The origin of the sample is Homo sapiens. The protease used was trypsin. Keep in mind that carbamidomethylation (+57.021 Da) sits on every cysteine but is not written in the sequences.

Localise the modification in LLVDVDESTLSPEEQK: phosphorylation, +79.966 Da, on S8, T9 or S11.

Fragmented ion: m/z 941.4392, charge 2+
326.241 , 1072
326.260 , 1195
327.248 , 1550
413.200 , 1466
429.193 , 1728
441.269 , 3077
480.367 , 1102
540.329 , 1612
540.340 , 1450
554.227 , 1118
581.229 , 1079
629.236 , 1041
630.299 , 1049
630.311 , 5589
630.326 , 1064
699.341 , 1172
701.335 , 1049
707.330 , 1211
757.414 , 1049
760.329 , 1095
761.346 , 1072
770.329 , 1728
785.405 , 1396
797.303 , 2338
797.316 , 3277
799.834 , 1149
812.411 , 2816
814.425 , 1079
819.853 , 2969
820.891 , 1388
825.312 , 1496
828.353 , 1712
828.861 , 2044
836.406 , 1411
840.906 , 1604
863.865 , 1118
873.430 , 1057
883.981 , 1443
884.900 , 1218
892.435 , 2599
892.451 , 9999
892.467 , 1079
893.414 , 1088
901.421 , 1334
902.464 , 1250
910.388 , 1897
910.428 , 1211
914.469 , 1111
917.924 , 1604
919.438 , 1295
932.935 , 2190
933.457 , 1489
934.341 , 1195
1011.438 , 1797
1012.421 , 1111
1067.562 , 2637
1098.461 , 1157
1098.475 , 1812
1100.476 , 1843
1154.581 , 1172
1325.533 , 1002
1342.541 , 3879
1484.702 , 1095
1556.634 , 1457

Checked against y6 at 797.303 and y7 at 910.388: S11 fits, no fit for T9. What is seen for y6 at 797.303, y7 at 910.388 and y8 at 1011.438 fits S11 and does not fit S8. Modified at S11: LLVDVDESTLS[Phospho]PEEQK.

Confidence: high, 99%
Fragment annotation:
  326.241 b3
  441.269 b4
  540.340 b5
  630.311 y5
  699.341 y6-H3PO4
  797.303 y6
  812.411 y7-H3PO4
  819.853 y14-NH3(2+)
  828.353 y14(2+)
  828.861 y14(2+) 13C
  884.900 y15(2+)
  892.451 p-H3PO4(2+)
  910.388 y7
  932.935 p-NH3(2+)
  1011.438 y8
  1067.562 b10-H2O
  1098.475 y9
  1154.581 b11-H3PO4
  1325.533 y11-NH3
  1342.541 y11
  1556.634 y13